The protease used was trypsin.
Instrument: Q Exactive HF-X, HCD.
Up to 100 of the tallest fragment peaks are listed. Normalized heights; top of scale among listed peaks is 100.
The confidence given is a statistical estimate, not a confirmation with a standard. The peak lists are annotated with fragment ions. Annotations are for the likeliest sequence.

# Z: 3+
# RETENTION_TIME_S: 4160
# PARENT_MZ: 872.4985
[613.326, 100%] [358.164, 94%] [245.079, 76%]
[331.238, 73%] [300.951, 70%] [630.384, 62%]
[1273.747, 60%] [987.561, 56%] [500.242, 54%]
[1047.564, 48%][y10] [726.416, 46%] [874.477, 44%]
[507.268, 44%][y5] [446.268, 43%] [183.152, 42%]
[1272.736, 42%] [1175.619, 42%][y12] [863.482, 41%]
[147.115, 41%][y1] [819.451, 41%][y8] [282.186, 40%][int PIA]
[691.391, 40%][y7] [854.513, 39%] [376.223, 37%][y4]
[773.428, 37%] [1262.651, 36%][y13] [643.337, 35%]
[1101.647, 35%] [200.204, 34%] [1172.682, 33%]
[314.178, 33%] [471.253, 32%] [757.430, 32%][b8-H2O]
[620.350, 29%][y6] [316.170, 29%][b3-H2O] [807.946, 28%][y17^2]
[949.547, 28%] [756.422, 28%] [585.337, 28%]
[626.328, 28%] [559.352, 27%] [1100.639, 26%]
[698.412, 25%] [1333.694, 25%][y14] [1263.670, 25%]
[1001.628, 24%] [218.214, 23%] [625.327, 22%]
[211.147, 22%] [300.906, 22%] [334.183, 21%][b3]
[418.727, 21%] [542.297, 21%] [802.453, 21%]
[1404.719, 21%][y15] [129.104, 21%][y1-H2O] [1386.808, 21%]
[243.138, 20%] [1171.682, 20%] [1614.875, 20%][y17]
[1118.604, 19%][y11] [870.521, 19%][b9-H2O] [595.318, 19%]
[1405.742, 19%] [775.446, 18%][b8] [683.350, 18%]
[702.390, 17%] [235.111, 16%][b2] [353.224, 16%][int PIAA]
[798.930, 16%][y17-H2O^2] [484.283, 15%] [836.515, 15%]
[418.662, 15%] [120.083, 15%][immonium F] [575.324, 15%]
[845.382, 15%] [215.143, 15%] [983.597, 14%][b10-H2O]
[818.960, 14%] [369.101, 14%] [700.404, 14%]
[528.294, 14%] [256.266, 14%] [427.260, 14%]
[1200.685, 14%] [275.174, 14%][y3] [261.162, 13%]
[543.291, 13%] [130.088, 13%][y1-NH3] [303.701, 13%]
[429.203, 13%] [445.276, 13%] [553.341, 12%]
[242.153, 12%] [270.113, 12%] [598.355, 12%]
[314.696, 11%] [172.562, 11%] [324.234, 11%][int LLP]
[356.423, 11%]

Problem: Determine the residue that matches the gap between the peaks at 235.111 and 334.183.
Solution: That is a gap of 99.072, so it matches valine (V) (residue mass 99.068).

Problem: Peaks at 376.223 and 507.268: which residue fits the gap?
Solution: Gap: 131.045 | Match: methionine (M) | Residue mass: 131.040

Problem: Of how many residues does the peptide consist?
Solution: It contains 27 residues.

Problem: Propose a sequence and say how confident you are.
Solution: FSVLTAVGLLPIAASGADIQALMTGAK
Est. probability: 99%
Looks chimeric with: NELITALLTAEQALNK [z=2] - 261.162 [y2]; 702.390 [y6]; 773.428 [y7]; 874.477 [y8]; 987.561 [y9]; 1100.639 [y10]; 1171.682 [y11]; 1272.736 [y12]